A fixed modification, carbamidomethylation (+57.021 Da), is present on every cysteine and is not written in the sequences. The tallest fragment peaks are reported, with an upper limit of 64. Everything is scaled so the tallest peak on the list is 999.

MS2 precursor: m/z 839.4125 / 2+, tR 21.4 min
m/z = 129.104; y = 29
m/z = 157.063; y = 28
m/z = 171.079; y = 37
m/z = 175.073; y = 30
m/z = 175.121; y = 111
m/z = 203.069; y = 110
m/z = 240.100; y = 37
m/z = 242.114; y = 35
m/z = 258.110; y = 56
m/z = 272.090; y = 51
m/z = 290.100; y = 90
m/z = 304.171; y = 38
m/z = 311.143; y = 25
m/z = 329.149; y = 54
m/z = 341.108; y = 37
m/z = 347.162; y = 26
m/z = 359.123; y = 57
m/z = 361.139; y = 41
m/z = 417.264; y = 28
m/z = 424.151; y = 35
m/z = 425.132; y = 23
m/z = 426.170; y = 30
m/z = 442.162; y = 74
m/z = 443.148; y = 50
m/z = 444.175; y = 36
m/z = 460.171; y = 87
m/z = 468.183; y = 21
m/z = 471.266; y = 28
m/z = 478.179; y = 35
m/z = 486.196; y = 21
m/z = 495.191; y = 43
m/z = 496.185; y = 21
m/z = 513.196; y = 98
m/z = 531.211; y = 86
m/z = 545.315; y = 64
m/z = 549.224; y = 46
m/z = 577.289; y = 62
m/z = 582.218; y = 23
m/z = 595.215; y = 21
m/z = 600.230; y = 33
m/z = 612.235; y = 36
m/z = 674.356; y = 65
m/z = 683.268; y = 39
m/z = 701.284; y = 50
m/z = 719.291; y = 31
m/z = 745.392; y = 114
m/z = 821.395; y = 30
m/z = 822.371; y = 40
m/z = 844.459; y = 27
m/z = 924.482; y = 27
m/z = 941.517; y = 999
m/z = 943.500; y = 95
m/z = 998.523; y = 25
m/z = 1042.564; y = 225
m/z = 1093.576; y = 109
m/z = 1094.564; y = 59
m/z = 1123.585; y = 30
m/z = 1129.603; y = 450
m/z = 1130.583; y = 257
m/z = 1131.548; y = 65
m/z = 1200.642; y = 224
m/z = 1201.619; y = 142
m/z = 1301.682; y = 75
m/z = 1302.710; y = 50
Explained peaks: 175.07 is a2 | 175.12 is y1 | 203.07 is b2 | 240.10 is EQ-H2O internal | 258.11 is EQ internal | 272.09 is b3-H2O | 290.10 is b3 | 304.17 is y2 | 329.15 is AEQ internal | 347.16 is SSTA internal | 359.12 is b4-H2O | 460.17 is b5-H2O | 471.27 is y8^2 | 478.18 is b5 | 531.21 is b6-H2O | 545.32 is y4 | 549.22 is b6 | 674.36 is y5 | 719.29 is b8-H2O | 745.39 is y6 | 844.46 is y7 | 924.48 is y8-NH3 | 941.52 is y8 | 1042.56 is y9 | 1129.60 is y10 | 1200.64 is y11 | 1301.68 is y12
Candidate peptides:
- SDSSTASTPVAEQIER [near certain, 99%]
Mods: none | Monoisotopic mass: 1676.7853 Da | Precursor error: +15.0 ppm | Intensity explained: 63% | Bond coverage: 13 of 15 | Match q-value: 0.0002 | Cleavage: one end was not made by the enzyme

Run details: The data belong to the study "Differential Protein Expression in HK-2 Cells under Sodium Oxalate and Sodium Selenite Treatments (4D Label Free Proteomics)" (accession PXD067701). This one is from Homo sapiens. Recorded for this sample: strain: HK-2; material: cells. Digestion protease: trypsin. Fragment spectra were generated by HCD and measured on Q Exactive.